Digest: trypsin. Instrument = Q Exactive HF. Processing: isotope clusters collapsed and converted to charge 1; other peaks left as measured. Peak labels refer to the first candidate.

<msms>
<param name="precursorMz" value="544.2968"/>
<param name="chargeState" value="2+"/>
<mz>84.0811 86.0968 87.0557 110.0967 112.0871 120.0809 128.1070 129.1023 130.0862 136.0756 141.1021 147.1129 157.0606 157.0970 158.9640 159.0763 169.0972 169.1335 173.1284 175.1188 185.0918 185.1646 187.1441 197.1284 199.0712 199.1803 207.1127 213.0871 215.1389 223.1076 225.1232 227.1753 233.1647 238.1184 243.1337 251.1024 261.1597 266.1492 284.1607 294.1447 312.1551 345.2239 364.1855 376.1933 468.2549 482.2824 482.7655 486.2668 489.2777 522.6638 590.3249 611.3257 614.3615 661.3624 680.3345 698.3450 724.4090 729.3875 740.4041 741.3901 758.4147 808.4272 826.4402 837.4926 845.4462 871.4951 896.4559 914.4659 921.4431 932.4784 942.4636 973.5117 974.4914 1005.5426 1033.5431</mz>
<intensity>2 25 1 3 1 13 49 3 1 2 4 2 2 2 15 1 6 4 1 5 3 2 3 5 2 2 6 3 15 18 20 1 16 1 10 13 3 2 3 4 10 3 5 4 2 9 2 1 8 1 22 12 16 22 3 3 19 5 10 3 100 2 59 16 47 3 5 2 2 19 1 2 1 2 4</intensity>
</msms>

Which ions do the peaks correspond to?
| m/z | ion |
|---|---|
| 175.1188 | y1 |
| 345.2239 | y3 |
| 482.2824 | y4 |
| 611.3257 | y5 |
| 724.4090 | y6 |
| 837.4926 | y7 |
| 251.1024 | b2 |
| 364.1855 | b3 |
| 223.1076 | a2 |
| 86.0968 | L/I immonium |
| 112.0871 | R-NH3 immonium |
| 136.0756 | Y immonium |

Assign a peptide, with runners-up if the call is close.
SYLLEHGLR
Chance of being right: 0.99
Alternatives: none found

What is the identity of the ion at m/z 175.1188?
The identity of the m/z 175.1188 peak is y1: the last residue (R), charge 1+.